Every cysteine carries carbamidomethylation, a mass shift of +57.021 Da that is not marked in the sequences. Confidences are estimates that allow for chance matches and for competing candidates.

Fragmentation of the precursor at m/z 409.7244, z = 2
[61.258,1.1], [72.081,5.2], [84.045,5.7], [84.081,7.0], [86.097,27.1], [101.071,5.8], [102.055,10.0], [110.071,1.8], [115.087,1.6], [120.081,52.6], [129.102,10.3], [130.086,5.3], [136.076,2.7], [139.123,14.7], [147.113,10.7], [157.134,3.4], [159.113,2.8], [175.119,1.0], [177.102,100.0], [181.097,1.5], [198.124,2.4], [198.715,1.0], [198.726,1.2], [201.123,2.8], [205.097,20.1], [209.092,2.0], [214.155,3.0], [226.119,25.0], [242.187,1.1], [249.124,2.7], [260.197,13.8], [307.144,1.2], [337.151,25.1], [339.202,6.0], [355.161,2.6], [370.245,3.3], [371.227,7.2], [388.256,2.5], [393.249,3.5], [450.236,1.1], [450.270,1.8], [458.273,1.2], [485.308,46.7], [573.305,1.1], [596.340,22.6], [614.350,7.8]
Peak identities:
  147.113 y1+
  260.197 y2+
  388.256 y3+
  485.308 y4+
  614.350 y5+
  205.097 b2+
  129.102 y1-H2O+
  130.086 y1-NH3+
  242.187 y2-H2O+
  370.245 y3-H2O+
  371.227 y3-NH3+
  596.340 y5-H2O+
  177.102 a2+
  198.124 internal PQ-CO
  226.119 internal PQ
  337.151 internal EPQ-H2O
  339.202 internal PQI
  355.161 internal EPQ
  84.045 imm(E-H2O)
  84.081 imm(K-NH3)
  86.097 imm(L/I)
  101.071 imm(Q)
  102.055 imm(E)
  120.081 imm(F)
Suggested sequence: GFEPQIK, probability 0.99
Modifications: none | Calculated mass: 817.4334 Da | Intensity explained: 88% | Bonds covered: 5 of 6 | Source protein: RNA helicase (G4LXB6) | Organism: Schistosoma mansoni | Measured neutral mass: 817.434 Da

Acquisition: Species sampled: Schistosoma mansoni. Conditions of this sample: material: esophageal fragment; time: adult, 45 days after mouse infection. Protease used: trypsin.